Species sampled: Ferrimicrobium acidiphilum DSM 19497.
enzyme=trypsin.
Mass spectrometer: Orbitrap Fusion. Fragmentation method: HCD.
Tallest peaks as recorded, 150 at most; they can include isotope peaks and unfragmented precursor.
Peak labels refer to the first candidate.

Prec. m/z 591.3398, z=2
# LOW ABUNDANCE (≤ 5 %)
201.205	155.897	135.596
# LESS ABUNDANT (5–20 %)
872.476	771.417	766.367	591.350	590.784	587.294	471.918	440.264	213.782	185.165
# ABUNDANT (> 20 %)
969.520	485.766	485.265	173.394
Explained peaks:
| m/z | ion |
|---|---|
| 440.264 | y4 |
| 587.294 | y5 +M(ox) |
| 771.417 | y7 +AL |
| 872.476 | y8 +T |
| 969.520 | y9 +P |
| 485.265 | y9^2+ |
| 185.165 | a2 |
| 485.766 | y9^2+ isotope |
Rank 1: VIPTALM(ox)PAPR (prob. 99%)
Modified residues: oxidation on M7
Elemental formula: C53H92N14O14S
Mass error: +1.0 ppm
Explained intensity: 75%
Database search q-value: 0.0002
Protein: Putative dihydroneopterin aldolase (folB, A0A0D8FUL9)
Protein positions: 59-69